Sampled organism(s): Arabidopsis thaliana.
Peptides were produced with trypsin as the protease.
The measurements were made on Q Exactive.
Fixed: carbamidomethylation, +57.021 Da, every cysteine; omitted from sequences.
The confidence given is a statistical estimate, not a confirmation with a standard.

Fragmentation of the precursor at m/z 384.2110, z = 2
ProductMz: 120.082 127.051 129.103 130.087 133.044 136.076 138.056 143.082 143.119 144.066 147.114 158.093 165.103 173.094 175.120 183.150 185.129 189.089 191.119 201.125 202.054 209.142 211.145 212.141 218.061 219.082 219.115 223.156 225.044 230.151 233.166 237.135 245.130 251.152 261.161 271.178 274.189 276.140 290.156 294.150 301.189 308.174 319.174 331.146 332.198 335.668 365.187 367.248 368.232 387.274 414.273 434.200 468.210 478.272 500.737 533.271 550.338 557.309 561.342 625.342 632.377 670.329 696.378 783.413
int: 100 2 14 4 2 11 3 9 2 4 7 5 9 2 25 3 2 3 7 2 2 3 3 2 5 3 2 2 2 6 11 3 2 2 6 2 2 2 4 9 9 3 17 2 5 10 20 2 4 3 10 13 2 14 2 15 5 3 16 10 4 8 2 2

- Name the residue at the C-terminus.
  K, that is, lysine.

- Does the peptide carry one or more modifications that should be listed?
  Yes. On the peptide: oxidation on M6.

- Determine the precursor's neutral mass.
  That works out to 766.407 Da: (m/z − 1.00728) × 2.

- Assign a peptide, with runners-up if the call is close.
  #1 AAFLAM(ox)K: 99%

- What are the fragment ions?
  120.08 [imm F] | 129.10 [y1-H2O] | 130.09 [y1-NH3] | 143.08 [b2] | 147.11 [y1] | 230.15 [y2-CH4SO] | 276.14 [y2-H2O] | 294.15 [y2] | 301.19 [y3-CH4SO] | 332.20 [int AFL] | 365.19 [y3] | 414.27 [y4-CH4SO] | 478.27 [y4] | 557.31 [b6-CH4SO] | 561.34 [y5-CH4SO] | 625.34 [y5] | 632.38 [y6-CH4SO] | 696.38 [y6]

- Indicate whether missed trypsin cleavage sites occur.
  None present.

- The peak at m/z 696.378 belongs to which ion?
  m/z 696.378 corresponds to y6, i.e. the last 6 residues (AFLAMK), charge 1+.

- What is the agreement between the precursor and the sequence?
  Calc. m/z 384.2096, error +3.5 ppm.

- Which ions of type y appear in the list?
  y1, y2, y3, y4, y5 and y6.